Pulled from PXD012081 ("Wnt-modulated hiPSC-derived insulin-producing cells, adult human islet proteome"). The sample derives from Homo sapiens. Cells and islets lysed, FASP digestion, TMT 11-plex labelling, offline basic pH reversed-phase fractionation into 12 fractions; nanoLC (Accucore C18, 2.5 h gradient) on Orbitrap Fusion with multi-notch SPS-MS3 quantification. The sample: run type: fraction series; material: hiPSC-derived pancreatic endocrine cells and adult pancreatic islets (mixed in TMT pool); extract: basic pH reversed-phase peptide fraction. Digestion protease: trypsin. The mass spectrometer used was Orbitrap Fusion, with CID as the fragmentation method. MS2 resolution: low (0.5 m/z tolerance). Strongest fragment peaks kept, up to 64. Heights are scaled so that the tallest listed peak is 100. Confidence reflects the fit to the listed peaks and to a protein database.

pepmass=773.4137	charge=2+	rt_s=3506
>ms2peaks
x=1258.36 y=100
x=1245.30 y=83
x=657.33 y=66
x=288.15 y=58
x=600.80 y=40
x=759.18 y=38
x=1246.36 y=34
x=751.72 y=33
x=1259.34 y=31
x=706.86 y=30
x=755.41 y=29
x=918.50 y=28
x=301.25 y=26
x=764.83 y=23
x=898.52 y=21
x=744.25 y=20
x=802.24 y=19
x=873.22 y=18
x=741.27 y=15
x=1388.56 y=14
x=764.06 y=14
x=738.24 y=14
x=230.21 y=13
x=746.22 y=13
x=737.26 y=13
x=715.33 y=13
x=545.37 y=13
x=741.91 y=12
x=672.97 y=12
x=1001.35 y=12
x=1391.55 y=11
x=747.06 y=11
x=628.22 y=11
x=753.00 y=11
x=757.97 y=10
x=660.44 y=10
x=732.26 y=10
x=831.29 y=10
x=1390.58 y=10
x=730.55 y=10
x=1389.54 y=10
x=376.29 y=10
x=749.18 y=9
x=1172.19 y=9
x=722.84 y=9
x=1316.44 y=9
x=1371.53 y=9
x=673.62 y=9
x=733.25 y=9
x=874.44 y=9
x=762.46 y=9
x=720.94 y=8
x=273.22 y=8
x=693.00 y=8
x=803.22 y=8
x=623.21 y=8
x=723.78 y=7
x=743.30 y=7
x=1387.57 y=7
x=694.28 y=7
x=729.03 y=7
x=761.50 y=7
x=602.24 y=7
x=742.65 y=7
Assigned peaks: y2 (288.15), y5 (628.22), y6 (715.33), y7 (802.24), y8 (873.22), y9 (1001.35), y11 (1245.30), y11^2+ (623.21), b1 (301.25), b3 (545.37), b5 (744.25), b6 (831.29), b7 (918.50), b10 (1258.36), b11 (1371.53), a1 (273.22), prec-18^2+ (764.06), y7 isotope (803.22), y11 isotope (1246.36), b10 isotope (1259.34)
Peptide call: (tmt)-APFQASSPQDLR (prob. 99%)
Chemical formula: C65[13C]4H109N18[15N]O21
Mass error: -1.4 ppm
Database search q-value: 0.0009
Source protein: Serine/threonine-protein kinase ULK1 (ULK1, O75385)
Residues whose order the peaks leave open: P2-F3, P8-D10